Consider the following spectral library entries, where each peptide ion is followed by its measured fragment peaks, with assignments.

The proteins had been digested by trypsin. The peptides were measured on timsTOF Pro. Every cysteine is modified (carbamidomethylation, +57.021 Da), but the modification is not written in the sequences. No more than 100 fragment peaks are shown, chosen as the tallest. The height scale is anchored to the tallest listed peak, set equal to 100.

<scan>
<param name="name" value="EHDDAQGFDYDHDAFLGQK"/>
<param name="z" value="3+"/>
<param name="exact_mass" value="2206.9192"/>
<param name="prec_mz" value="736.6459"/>
<mzs>2207.921 2189.909 2172.881 1941.825 724.967 778.408 915.461 2079.876 654.796 597.277 971.413 724.639 756.839 1623.710 663.377 731.654 1934.769 1545.548 856.383 707.264 615.008 1415.518 954.410 2061.871 550.188 368.630 799.788 515.752 267.105 1005.480 921.501 1616.575 696.255 719.960 2041.782 744.278 673.292 614.668 691.240 978.399 846.402 958.369 679.250 847.880 597.793 449.719 382.131 886.326 872.361 323.168 749.285 709.223 568.214 639.960 987.924 661.984 670.574 678.249 729.575 333.198 445.279 669.021 998.429 606.166 664.289 843.339 332.194 589.979 645.969 721.306 1015.374 711.953 1075.399 751.365 724.811 439.155 650.248 718.240 732.641 998.472 622.032 721.483 487.261 500.241 599.557 619.813 662.655 715.330 791.792 386.246 617.329 869.335 372.167 579.786 729.554 869.895 914.395 936.417 1193.545 592.339</mzs>
<intensities>100 94 28 26 25 19 18 17 13 11 11 11 11 10 10 10 9 9 9 9 8 8 8 7 7 6 6 6 6 6 6 6 5 5 5 5 5 5 5 5 5 5 5 5 4 4 4 4 4 4 4 4 4 4 4 4 4 4 4 4 3 3 3 3 3 3 3 3 3 3 3 3 3 3 3 3 3 3 3 3 3 3 3 3 3 3 3 3 3 3 3 3 3 3 3 3 3 3 3 3</intensities>
<ann>"precursor" "" "" "y17" "" "y7" "y8" "" "y11²⁺" "y10²⁺" "y17²⁺" "" "y13²⁺" "y14-NH3" "y6" "" "" "b13" "y15²⁺" "b12-NH3²⁺" "" "" "" "y18-NH3" "b5-H2O" "b7-NH3²⁺" "b14-H2O²⁺" "y9²⁺" "b2" "" "" "b14" "b6" "" "" "" "" "" "" "" "" "b17-H2O²⁺" "" "y15-NH3²⁺" "" "y8-NH3²⁺" "b3" "" "" "" "" "" "" "" "" "" "" "b6-H2O" "" "" "y4" "" "" "" "" "" "y3" "" "" "" "b9" "" "" "" "" "int. HDDA" "" "" "" "" "" "" "" "" "" "" "" "" "" "" "" "" "" "" "" "" "" "" "y10" "y5"</ann>
</scan>
Estimated probability: 99%

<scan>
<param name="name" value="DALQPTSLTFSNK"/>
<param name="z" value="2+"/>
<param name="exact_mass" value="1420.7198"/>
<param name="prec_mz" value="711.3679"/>
<mzs>994.517 596.301 1105.547 552.786 976.505 300.155 897.465 939.512 796.412 1421.750 709.388 1122.596 495.256 629.327 609.317 713.338 647.337 500.271 361.148 838.464 317.179 366.166 681.810 385.253 357.174 658.752 411.194 492.238 284.119 704.655 488.749 760.398 467.237 653.659 688.338 780.302 639.230 400.225 601.304 1050.544 399.220 611.306 830.416 871.841 389.140 844.428 959.484 680.326 571.249 600.815 707.810 701.665 633.343 605.787 353.178 426.171 437.189 579.309 645.845 650.343 537.764 1068.570 1123.577 649.366 510.255 619.288 474.232 703.864 958.519 1180.660 379.168 1131.562 323.166 619.355 576.218 625.813 665.346 890.487 278.154 537.655 504.207 579.271 661.265 699.343 673.208 680.254 778.390 1584.648 683.194 700.672 220.105 242.160 315.129 369.174 457.280 577.327 628.291 664.354 702.285 736.369</mzs>
<intensities>100 13 12 11 8 8 7 7 6 6 6 5 4 4 4 3 3 3 3 3 2 2 2 2 2 2 2 2 2 2 2 2 2 2 2 2 2 2 2 2 2 2 2 2 2 2 2 2 2 2 2 2 2 2 2 2 2 2 2 2 2 2 2 2 1 1 1 1 1 1 1 1 1 1 1 1 1 1 1 1 1 1 1 1 1 1 1 1 1 1 1 1 1 1 1 1 1 1 1 1</intensities>
<ann>"y9" "y5" "y10-NH3" "y10-H2O²⁺" "y9-H2O" "b3" "y8" "" "y7" "" "y6" "" "y4" "" "" "b7" "int. PTSLTF" "int. PTSLT" "" "" "" "" "" "" "" "" "" "" "" "" "" "" "" "" "" "" "" "" "" "" "int. PTSL" "" "" "" "" "" "" "" "" "" "" "" "" "" "" "" "" "" "" "" "" "" "" "" "" "" "" "" "" "" "" "" "" "" "" "" "" "" "" "" "" "y5-NH3" "" "" "" "" "" "" "" "" "" "" "" "" "" "" "" "" "" ""</ann>
</scan>
Estimated probability: 99%

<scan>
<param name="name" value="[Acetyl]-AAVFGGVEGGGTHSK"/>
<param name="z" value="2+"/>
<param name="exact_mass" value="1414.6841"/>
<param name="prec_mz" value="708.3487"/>
<mzs>985.466 1132.533 643.316 772.356 928.448 967.460 284.162 371.202 1416.702 333.189 871.428 431.224 567.271 625.299 529.272 724.337 545.273 853.392 1591.168 899.403 1408.593 586.292 755.352 256.164 700.401 583.725 616.301 783.340 1592.128 626.261 986.427 881.391 988.483 1115.509 1447.119 404.229 599.784 773.376 473.254 651.826 415.168 893.435 650.287 399.182 972.444 1134.707 1233.595 448.182 432.238 840.363 1590.668 1240.548 1489.610 592.285 763.339 454.263 501.253 754.348 494.201 762.329 262.117 465.226 531.280 437.278 551.773 576.267 863.376 1114.726 1526.124 1480.103 744.415 353.155 516.221 548.752 586.221 755.377 1097.517 369.192 456.723 479.197 617.813 725.323 835.413 980.462 1232.585 1323.559 1344.575 518.254 541.273 1437.108 644.266 753.328 604.837 872.394 967.108 498.196 1070.507 340.121 1116.557 634.292</mzs>
<intensities>100 79 65 61 47 23 21 18 15 12 11 11 11 10 9 9 9 8 7 7 7 6 6 6 6 5 5 5 5 5 5 5 4 4 4 4 4 4 4 4 4 4 4 4 3 3 3 3 3 3 3 3 3 3 3 3 3 3 3 3 3 3 3 3 3 3 3 3 3 3 3 2 2 2 2 2 2 2 2 2 2 2 2 2 2 2 2 2 2 2 2 2 2 2 2 2 2 2 2 2</intensities>
<ann>"y11" "y12" "y7" "y8" "y10" "y11-H2O" "b3" "y3" "" "" "y9" "b4" "" "y7-H2O" "y5" "" "b6" "" "" "" "" "y6" "" "a3" "" "" "y13²⁺" "" "" "" "" "" "" "y12-NH3" "" "" "" "b8" "" "y14²⁺" "" "" "" "" "" "" "" "" "" "" "" "" "" "" "" "" "" "y8-H2O" "" "" "int. FGG" "" "" "" "" "" "" "" "" "" "" "int. GGTH" "" "" "" "b8-H2O" "" "" "" "" "" "" "" "" "" "" "" "" "" "" "" "" "" "" "" "" "" "" "" ""</ann>
</scan>
Estimated probability: 99%